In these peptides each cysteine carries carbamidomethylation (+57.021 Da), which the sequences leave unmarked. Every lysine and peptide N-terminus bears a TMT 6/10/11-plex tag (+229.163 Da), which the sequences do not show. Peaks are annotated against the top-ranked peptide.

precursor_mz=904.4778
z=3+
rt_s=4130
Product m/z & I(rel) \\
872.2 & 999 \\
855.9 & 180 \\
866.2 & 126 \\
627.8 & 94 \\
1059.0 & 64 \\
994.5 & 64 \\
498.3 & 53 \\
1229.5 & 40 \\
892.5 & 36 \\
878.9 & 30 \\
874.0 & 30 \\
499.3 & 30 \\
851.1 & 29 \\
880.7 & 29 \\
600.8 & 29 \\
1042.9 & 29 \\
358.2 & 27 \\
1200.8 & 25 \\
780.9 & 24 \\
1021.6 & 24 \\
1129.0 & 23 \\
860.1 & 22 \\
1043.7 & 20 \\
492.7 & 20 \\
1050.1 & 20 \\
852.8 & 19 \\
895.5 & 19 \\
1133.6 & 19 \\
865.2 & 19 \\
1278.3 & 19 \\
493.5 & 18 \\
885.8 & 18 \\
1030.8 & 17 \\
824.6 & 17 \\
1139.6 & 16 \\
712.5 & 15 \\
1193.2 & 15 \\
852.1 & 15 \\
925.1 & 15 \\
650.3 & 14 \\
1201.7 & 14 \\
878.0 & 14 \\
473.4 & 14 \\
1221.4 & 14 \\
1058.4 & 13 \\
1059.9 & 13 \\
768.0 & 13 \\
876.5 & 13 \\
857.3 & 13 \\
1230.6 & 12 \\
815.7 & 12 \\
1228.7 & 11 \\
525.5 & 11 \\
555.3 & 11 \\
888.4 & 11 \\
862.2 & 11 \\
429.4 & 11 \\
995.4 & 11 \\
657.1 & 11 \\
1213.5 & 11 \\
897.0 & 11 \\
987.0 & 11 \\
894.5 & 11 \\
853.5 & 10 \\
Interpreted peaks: 627.8 (y4); 1200.8 (y7); 851.1 (y13^2+); 1129.0 (y20-H3PO4^2+); 498.3 (b3-H3PO4); 872.2 (prec-H3PO4^3+); 1201.7 (y7 isotope)
Peptide: QAS[Phospho]GPSSSGAATTVSEKPGPK
Chance of being right: 50%
Lower-ranked matches: QASGPSS[Phospho]SGAATTVSEKPGPK - 20%; QASGPS[Phospho]SSGAATTVSEKPGPK - 20%; QASGPSSS[Phospho]GAATTVSEKPGPK - 5%
Precursor neutral mass: 2710.412 Da

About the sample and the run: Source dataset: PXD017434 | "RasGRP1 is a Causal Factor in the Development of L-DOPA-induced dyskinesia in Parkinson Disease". Source species: Mus musculus. Experimental condition: material: striatum; treatment: L-DOPA; extract: phosphopeptide enrichment (Fe-NTA). Digestion protease: trypsin. Data were collected with CID fragmentation on Orbitrap Fusion. MS2 resolution: low (0.5 m/z tolerance).